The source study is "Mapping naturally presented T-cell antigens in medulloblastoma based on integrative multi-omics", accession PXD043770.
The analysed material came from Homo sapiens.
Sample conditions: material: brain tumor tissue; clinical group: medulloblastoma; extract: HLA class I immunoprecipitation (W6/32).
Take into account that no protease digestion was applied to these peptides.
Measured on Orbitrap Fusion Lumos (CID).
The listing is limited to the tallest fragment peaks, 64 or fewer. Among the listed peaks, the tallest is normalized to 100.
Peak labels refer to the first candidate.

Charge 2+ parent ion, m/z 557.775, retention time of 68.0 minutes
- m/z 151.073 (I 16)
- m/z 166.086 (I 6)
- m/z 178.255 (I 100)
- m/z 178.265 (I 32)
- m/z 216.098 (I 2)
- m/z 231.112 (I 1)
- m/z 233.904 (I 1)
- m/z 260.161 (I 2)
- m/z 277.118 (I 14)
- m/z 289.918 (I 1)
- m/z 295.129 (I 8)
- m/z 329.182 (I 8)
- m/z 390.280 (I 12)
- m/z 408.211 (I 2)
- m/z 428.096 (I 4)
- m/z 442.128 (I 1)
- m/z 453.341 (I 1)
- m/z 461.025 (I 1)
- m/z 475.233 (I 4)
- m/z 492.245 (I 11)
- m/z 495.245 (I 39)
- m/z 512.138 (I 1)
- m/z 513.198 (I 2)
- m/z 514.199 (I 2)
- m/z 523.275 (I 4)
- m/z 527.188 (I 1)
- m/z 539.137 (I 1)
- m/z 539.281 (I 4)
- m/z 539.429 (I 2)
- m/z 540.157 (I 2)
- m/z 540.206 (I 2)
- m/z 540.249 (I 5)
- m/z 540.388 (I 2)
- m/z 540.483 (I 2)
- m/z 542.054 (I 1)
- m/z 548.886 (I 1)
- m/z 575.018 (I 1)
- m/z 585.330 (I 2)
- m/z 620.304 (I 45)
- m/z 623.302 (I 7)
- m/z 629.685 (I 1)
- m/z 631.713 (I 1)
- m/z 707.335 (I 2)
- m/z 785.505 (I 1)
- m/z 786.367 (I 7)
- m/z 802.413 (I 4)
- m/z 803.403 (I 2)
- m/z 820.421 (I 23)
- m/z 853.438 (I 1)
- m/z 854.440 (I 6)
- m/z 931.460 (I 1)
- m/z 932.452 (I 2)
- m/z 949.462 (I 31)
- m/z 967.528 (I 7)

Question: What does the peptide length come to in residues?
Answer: A total of 9 residues.

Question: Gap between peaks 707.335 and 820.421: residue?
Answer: Observed difference: 113.086. Matching residue: leucine or isoleucine (L/I). Residue mass: 113.084.

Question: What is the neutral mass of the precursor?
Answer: From (m/z − 1.00728) × 2 we get 1113.535 Da.

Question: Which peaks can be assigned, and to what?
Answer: 166.09: y1+, 295.13: y2+, 408.21: y3+, 495.25: y4+, 623.30: y5+, 786.37: y6+, 216.10: b2+, 329.18: b3+, 492.25: b4+, 620.30: b5+, 707.34: b6+, 820.42: b7+, 949.46: b8+, 277.12: y2-H2O+, 802.41: b7-H2O+, 931.46: b8-H2O+

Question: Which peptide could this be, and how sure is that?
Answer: SQIYQSIEF
Posterior probability: 99%
Lower-ranked matches: none

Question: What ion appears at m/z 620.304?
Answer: m/z 620.304 is labelled b5+, which refers to the first 5 residues (SQIYQ), charge 1+.

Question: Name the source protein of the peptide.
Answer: Eukaryotic translation initiation factor 3 subunit A (EIF3A, Q14152), residues 444 to 452.